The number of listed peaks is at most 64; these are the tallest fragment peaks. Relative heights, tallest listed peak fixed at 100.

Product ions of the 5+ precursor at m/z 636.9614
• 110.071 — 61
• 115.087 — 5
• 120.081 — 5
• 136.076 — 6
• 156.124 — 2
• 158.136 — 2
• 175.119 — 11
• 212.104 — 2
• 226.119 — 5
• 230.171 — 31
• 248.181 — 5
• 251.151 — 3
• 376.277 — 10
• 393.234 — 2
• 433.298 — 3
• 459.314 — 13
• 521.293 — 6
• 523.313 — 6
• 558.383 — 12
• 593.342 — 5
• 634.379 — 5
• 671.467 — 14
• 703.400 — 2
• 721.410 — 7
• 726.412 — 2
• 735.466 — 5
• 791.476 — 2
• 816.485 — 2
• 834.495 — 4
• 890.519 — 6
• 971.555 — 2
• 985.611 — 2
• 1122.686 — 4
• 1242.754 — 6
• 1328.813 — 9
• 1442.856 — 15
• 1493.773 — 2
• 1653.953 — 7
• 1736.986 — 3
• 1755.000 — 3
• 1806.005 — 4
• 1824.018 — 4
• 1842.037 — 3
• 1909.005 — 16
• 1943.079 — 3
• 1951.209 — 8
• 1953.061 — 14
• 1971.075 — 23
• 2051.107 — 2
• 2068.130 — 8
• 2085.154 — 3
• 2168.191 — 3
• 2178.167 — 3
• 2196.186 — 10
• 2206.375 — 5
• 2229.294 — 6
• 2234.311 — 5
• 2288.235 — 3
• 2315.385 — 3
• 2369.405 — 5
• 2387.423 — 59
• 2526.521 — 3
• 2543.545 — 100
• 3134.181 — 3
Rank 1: [TMT6plex]-YQLSIHK[TMT6plex]NPNTSEPQHLLVM[Oxidation]K[TMT6plex]
Assignment confidence: almost certain
Other contenders: none
PTMs: a TMT 6/10/11-plex tag on the N-terminus, a TMT 6/10/11-plex tag on K7, oxidation on M20 and a TMT 6/10/11-plex tag on K21; Molecular formula: C134[13C]12H237N34[15N]3O39S; Monoisotopic mass: 3179.7734 Da; Matched intensity: 51%; Cleavages seen: 17 of 20; From protein: Sodium/potassium-transporting ATPase subunit alpha-1 (ATP1A1, P05023); Position in protein: 488-508; Residues the ladder does not order: P9-N10, H16-L17, L18-V19
Fragment matches:
110.071  imm. H
230.171  whole tag
1971.075  b13
1442.856  b8
1953.061  b13-H2O
671.467  y4-CH4SO
459.314  y2-CH4SO
558.383  y3-CH4SO
376.277  y1
2196.186  b15
1328.813  b7
2068.130  b14
721.410  b4
1653.953  b10
523.313  y2
521.293  b2
136.076  imm. Y
634.379  b3
735.466  y4
1824.018  b12-H2O
834.495  b5
1943.079  a13
1736.986  b11-H2O
2178.167  b15-H2O
1842.037  b12
2168.191  a15
1755.000  b11
703.400  b4-H2O
985.611  y6
971.555  b6
816.485  b5-H2O
2051.107  b14-NH3
393.234  b1

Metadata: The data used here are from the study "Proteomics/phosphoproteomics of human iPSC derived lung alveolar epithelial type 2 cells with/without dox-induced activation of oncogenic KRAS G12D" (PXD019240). Sample from Homo sapiens. Recorded for this sample: strain: iPSC line with NKX2-1 GFP and SFTPC tdTomato reporters; material: iPSC-derived alveolar epithelial type 2 cells; genotype: doxycycline-inducible KRAS G12D in AAVS1; extract: whole proteome; tmt mix: doxycycline vs vehicle. The protease used was trypsin. Mass spectrometer: Q Exactive HF-X. Multiply charged fragments may be listed at their singly charged m/z, since the data were charge-deconvoluted.